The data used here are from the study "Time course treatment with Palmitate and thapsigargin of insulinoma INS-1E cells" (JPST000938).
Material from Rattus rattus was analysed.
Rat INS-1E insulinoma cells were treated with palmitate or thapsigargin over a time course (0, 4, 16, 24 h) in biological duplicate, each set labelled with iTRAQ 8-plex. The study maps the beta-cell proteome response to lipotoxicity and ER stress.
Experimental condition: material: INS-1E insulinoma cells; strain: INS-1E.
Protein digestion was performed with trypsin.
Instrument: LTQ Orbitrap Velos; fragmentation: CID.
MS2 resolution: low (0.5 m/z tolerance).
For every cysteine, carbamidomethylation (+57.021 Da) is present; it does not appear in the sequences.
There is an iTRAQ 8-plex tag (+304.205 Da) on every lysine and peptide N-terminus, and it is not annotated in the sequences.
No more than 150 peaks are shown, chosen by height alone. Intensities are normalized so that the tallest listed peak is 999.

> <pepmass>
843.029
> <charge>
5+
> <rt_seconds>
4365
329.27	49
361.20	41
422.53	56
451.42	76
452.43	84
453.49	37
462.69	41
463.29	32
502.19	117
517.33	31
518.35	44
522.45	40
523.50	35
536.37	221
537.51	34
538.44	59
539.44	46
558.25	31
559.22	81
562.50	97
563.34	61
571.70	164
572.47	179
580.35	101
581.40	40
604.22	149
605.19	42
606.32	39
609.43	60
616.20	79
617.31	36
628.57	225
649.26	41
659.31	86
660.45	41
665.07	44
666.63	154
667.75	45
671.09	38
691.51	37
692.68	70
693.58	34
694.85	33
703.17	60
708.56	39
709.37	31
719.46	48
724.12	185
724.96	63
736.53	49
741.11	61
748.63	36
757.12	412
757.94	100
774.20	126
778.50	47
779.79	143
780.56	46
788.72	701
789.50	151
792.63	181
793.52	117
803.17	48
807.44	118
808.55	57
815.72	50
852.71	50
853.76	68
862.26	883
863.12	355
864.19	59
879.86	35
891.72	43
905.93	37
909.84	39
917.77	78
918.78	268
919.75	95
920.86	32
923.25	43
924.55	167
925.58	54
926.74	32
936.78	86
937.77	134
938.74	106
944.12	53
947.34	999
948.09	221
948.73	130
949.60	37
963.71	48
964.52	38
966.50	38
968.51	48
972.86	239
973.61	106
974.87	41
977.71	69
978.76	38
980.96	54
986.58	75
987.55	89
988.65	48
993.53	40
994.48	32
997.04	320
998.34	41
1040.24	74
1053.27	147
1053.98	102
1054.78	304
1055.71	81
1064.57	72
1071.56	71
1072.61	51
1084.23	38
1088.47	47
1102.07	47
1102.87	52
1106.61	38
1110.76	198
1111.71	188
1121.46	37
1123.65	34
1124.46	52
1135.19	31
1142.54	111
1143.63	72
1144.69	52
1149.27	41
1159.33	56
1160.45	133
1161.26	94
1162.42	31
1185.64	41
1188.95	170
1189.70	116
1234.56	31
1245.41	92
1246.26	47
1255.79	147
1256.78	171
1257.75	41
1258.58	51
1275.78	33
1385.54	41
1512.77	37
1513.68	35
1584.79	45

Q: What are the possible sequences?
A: FQSSAVM[+15.9949]ALQEACEAYLVGLFEDTNLCAIHAK (confident)

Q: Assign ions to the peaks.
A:
| m/z | ion |
|---|---|
| 947.34 | y14^2 |
| 862.26 | y12^2 |
| 788.72 | y11^2 |
| 757.12 | y17^3 or b11^2 |
| 918.78 | y13^2 |
| 628.57 | b9^2 |
| 1110.76 | b17^2 |
| 724.12 | y10^2 |
| 792.63 | b12^2 |
| 1188.95 | b19^2 |
| 924.55 | b6 |
| 666.63 | y9^2 |
| 1053.27 | y16^2 |
| 1255.79 | b9 |
| 1160.45 | b18^2 |
| 807.44 | b5-18 |
| 502.19 | y6^2 |
| 1142.54 | b8 |
| 1053.98 | b16^2 |
| 580.35 | b2 |
| 1245.41 | b20^2 |
| 659.31 | y3 |
| 452.43 | b1 |
| 451.42 | y1 |
| 1143.63 | b8 isotope |
| 1071.56 | b7 |
| 808.55 | b5-18 isotope |
| 925.58 | b6 isotope |
| 1072.61 | b7 isotope |
| 660.45 | y3 isotope |
| 522.45 | y2 |
| 581.40 | b2 isotope |
| 1512.77 | b11 |
| 1513.68 | b11 isotope |